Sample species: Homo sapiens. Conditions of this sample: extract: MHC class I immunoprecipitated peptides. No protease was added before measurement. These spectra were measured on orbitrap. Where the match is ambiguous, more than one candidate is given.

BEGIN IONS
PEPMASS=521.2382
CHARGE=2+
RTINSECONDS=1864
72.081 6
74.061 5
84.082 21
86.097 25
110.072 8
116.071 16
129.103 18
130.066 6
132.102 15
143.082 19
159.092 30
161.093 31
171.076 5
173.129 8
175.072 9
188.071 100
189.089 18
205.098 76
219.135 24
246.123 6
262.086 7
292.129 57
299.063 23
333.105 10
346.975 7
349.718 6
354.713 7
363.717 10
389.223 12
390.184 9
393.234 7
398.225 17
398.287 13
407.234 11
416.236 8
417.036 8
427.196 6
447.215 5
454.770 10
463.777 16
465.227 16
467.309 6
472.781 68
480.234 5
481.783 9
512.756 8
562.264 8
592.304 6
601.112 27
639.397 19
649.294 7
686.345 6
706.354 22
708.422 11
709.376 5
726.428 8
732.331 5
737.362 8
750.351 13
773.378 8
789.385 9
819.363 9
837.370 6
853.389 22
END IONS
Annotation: 205.098 (y(1)), 292.129 (y(2)), 592.304 (y(5)), 706.354 (y(6)), 853.389 (y(7)), 427.196 (y(7)^2), 189.089 (b(2)), 750.351 (b(7)), 837.370 (b(8)), 789.385 (y(7)-64), 171.076 (b(2)-18), 686.345 (b(7)-64), 732.331 (b(7)-18), 773.378 (b(8)-64), 819.363 (b(8)-18), 161.093 (a(2)), 390.184 (int. M[Oxidation]NK), 74.061 (imm. T), 84.082 (imm. K-17), 159.092 (imm. W)
Interpretation: STM[Oxidation]NKTASW (prob. 0.99)
Mods: oxidation on M3; Elemental formula: C43H68N12O16S; Theoretical neutral mass: 1040.4597 Da; Intensity explained: 36%; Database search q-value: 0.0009; Order not fixed by the main ion series: S1-T2, K5-A7